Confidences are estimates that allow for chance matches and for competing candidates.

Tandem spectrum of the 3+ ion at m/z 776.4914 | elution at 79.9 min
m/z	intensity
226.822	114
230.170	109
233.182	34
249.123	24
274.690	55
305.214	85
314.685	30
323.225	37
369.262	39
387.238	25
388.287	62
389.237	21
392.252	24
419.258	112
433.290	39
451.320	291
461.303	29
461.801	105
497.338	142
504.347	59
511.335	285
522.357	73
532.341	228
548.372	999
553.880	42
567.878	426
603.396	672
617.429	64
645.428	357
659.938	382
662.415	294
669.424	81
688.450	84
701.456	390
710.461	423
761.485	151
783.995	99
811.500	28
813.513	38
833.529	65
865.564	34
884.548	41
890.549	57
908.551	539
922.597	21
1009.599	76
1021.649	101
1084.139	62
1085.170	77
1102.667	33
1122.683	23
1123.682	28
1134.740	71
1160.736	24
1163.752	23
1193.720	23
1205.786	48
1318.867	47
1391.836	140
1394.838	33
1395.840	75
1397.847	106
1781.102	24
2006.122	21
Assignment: (tmtpro)-K(tmtpro)QGVLALTFVNPK(tmtpro)
Confidence: 99%
Theoretical neutral mass: 2326.4558 Da; Mass error: -1.5 ppm; Matched intensity: 69%; Cleavages seen: 12 of 12; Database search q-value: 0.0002; Protein match: Aconitate hydratase A (leuC, Q6MJJ3); Protein positions: 675-687; Precursor neutral mass: 2326.452 Da; Order not fixed by the main ion series: none
Explained peaks: 451.320 -> y1, 548.372 -> y2, 274.690 -> y2 2+, 662.415 -> y3, 761.485 -> y4, 908.551 -> y5, 1009.599 -> y6, 1122.683 -> y7, 1193.720 -> y8, 369.262 -> b1 2+, 433.290 -> b2 2+, 922.597 -> b3, 461.801 -> b3 2+, 511.335 -> b4 2+, 1134.740 -> b5, 567.878 -> b5 2+, 1205.786 -> b6, 603.396 -> b6 2+, 1318.867 -> b7, 659.938 -> b7 2+, 710.461 -> b8 2+, 783.995 -> b9 2+, 833.529 -> b10 2+, 890.549 -> b11 2+, 701.456 -> b8-H2O 2+, 249.123 -> internal TF, 305.214 -> intact tag, 1123.682 -> y7 M+1
Another precursor seems to contribute: (tmtpro)-NLLPAAFAK(tmtpro)/2 at m/z 776.99, with 522.357 -> y2, 532.341 -> b2, 645.428 -> b3, 669.424 -> y3, 811.500 -> y5, 813.513 -> b5, 884.548 -> b6

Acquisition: Source species: Bdellovibrio bacteriovorus HD100. Sample conditions: strain: HD100 and K-12 MG1655; material: cell pellet; genotype: wild type; medium: Ca/HEPES buffer. Proteolytic enzyme: trypsin. Instrument = Orbitrap Fusion Lumos.